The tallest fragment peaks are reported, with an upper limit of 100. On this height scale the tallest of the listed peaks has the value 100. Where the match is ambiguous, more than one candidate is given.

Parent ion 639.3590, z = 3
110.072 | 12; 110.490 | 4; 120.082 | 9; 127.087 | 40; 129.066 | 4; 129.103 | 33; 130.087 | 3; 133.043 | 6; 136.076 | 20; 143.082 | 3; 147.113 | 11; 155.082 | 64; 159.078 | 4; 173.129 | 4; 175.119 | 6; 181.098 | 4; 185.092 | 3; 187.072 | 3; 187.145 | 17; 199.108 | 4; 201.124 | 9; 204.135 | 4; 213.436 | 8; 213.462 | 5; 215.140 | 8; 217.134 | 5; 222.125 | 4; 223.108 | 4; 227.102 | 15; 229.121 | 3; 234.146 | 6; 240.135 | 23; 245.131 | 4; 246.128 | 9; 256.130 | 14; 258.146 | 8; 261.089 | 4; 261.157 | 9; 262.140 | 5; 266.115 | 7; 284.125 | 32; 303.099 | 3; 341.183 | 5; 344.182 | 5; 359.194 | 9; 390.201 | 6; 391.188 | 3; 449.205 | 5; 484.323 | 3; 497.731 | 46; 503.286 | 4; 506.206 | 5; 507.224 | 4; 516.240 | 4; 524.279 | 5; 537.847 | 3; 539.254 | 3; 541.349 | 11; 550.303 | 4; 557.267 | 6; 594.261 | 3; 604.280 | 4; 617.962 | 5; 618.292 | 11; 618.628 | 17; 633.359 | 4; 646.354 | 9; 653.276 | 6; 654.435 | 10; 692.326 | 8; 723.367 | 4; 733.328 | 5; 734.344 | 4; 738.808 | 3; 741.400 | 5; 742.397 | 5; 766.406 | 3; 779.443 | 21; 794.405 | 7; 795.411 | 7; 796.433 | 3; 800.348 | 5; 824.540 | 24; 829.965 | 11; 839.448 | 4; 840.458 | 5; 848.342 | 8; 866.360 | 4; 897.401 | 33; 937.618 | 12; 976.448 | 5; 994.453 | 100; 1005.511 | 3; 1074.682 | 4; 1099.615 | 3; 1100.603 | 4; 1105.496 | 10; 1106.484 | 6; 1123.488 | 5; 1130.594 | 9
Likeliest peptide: EKTPEEQHLGILGPVIR
Confidence in the match: almost certain, 99%
Mods: none | Theoretical neutral mass: 1915.0527 Da | Error: +1.3 ppm | Share of listed intensity explained: 17% | Backbone bonds with an ion: 9 of 16 | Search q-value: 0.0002 | Species: Danio rerio | Residues the ladder does not order: E1-K2, P4-Q7, G10-I11, P14-I16
Peak identities:
m/z 175.119: y1
m/z 484.323: y4
m/z 541.349: y5
m/z 654.435: y6
m/z 824.540: y8
m/z 937.618: y9
m/z 1074.682: y10
m/z 537.847: y10++
m/z 779.443: y14++
m/z 829.965: y15++
m/z 258.146: b2
m/z 359.194: b3
m/z 240.135: b2-H2O
m/z 341.183: b3-H2O
m/z 633.359: p-H2O+++
m/z 110.072: Imm-H
Looks chimeric with: GPEPPFFDEDK/2 at m/z 639.29, with y1 147.113, b2 155.082, y2 262.140, b3 284.125, y6 800.348, y7 897.401, y8 994.453

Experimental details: The sample material stems from Danio rerio. The sample: material: gastrointestinal tract. Digestion enzyme: trypsin. The fragmentation method was HCD, and the measurements were made on Q Exactive HF.